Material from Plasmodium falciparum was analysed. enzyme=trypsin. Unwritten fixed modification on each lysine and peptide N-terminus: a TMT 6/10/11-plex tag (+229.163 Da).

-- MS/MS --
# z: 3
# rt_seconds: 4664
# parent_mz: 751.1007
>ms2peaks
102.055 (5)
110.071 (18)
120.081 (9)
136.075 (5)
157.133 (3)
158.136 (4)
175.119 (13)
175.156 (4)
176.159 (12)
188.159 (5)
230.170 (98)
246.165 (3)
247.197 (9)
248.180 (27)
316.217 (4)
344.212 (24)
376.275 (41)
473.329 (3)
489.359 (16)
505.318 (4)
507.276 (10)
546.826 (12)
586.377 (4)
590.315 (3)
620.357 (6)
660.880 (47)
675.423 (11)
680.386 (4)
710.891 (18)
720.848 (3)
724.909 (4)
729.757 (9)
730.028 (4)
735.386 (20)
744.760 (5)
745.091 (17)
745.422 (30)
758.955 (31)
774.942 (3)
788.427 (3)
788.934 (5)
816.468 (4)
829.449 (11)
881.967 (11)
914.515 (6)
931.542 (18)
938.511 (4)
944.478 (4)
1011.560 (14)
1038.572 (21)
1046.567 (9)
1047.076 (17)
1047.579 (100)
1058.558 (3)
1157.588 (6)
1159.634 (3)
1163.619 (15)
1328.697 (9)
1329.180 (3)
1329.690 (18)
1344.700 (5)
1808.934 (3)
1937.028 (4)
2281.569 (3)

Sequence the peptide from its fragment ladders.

With a charge of 3+, the precursor at m/z 751.1007 amounts to 2250.280 Da as a neutral molecule.

For the y series, read from the C-terminus and start from water plus a proton (19.018):
y1 376.275: +357.257 = K(+229.16)
y2 489.359: +113.084 = L/I
y? 675.423: +186.064 = perhaps W, or A + D, or E + G (order unknown)
y? 931.542: +256.119 = possibly Q + Q
y? 1046.567: +115.025 = D
What is left from the last y ion to MH+: 1204.72 = an unread stretch

Take a proton (1.007) as the start and read the b series from the N-terminus:
b1 344.212: +343.205 = N with the terminal +229.16
b2 507.276: +163.064 = Y
b3 620.357: +113.081 = L/I
b4 735.386: +115.029 = D

b 735.386 plus y 1046.567 differs from the neutral mass plus two protons by 470.34 = perhaps K(+229.16) + L/I (order unknown)

Reading, N- to C-terminus: NYLD(470.34 Da)D(256.119 Da)(186.064 Da)LK (unresolved stretches are given as masses). Mass does not tell L from I, so L stands for either.

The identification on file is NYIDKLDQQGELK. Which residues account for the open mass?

Gap 470.34 -> K(tmt)L (470.342)
Gap 256.119 -> QQ (256.117)
Gap 186.064 -> GE (186.064)
Total: 2250.283 Da calculated, 2250.280 Da from the precursor.

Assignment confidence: 99%
Identified fragments:
102.055 → Imm-E
136.075 → Imm-Y
230.170 → cleaved tag
316.217 → a1
344.212 → b1
376.275 → y1
489.359 → y2
507.276 → b2
546.826 → b5^2
586.377 → internal-IDK
620.357 → b3
660.880 → b7^2
675.423 → y4
724.909 → b8^2
735.386 → b4
745.091 → prec-H2O^3
745.422 → prec-NH3^3
758.955 → y9^2
788.934 → b9^2
816.468 → y10^2
881.967 → b11^2
914.515 → y6-NH3
931.542 → y6
938.511 → b12^2
1046.567 → y7